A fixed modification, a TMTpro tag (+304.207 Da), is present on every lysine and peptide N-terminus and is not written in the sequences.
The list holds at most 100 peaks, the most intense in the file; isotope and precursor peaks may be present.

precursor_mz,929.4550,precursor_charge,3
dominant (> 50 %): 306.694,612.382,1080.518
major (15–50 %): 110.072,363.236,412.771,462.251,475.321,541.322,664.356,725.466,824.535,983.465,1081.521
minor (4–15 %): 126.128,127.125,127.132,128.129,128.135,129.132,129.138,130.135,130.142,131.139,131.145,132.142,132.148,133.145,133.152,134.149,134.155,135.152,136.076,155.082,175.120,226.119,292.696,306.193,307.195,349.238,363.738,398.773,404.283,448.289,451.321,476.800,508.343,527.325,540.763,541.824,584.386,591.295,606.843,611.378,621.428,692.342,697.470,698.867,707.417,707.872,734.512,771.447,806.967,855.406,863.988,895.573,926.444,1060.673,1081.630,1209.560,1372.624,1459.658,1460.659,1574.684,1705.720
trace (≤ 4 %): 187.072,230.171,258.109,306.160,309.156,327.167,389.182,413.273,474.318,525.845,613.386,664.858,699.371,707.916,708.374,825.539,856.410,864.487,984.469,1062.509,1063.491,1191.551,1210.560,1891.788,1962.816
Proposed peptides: {"VAHIVAGEMDSYEPGAYTEGVMR": "confident"}
Modified residues: only the fixed ones; Molecular formula: C115[13C]7H189N29[15N]2O39S2; Calculated monoisotopic mass: 2785.3376 Da; Mass error: +2.0 ppm; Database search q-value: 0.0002; Taxon: Mus musculus; Precursor neutral mass: 2785.343 Da; Order taken from the database: G20-V21
Peak assignments:
y(1)+ 175.12
y(2)+ 306.16
y(4)+ 462.25
y(5)+ 591.30
y(6)+ 692.34
y(7)+ 855.41
y(8)+ 926.44
y(9)+ 983.47
y(10)+ 1080.52
y(10)++ 540.76
y(11)+ 1209.56
y(12)+ 1372.62
y(13)+ 1459.66
y(14)+ 1574.68
y(15)+ 1705.72
y(17)+ 1891.79
y(18)+ 1962.82
b(1)+ 404.28
b(2)+ 475.32
b(3)+ 612.38
b(3)++ 306.69
b(4)+ 725.47
b(4)++ 363.24
b(5)+ 824.54
b(5)++ 412.77
b(6)+ 895.57
b(6)++ 448.29
b(7)++ 476.80
b(8)+ 1081.63
b(8)++ 541.32
b(9)++ 606.84
b(10)++ 664.36
b(11)++ 707.87
y(10)-H2O+ 1062.51
y(10)-NH3+ 1063.49
b(11)-H2O++ 698.87
a(3)+ 584.39
a(4)+ 697.47
int PG 155.08
int GE 187.07
int PGA 226.12
int AGE 258.11
int PGAY 389.18
imm(H) 110.07
imm(Y) 136.08
reporter 126.13
reporter 127.13
reporter 127.13
reporter 128.13
reporter 128.14
reporter 129.13
reporter 129.14
reporter 130.14
reporter 130.14
reporter 131.14
reporter 131.15
reporter 132.14
reporter 132.15
reporter 133.15
reporter 133.15
reporter 134.15
reporter 134.16
reporter 135.15
b(3)++ M+1 307.20
b(4)++ M+1 363.74
b(5)++ M+1 413.27
b(8)++ M+1 541.82
b(3)+ M+1 613.39
b(10)++ M+1 664.86
b(11)-H2O++ M+1 699.37
b(11)++ M+1 708.37
b(5)+ M+1 825.54
y(7)+ M+1 856.41
y(9)+ M+1 984.47
y(10)+ M+1 1081.52
y(11)+ M+1 1210.56
y(13)+ M+1 1460.66

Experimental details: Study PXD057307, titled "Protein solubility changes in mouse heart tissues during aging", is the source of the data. In terms of species, the sample is from Mus musculus. Experimental condition: material: heart tissue; fraction: 31. Digestion was done with trypsin. Fragmentation was carried out by HCD, with Q Exactive HF as the instrument.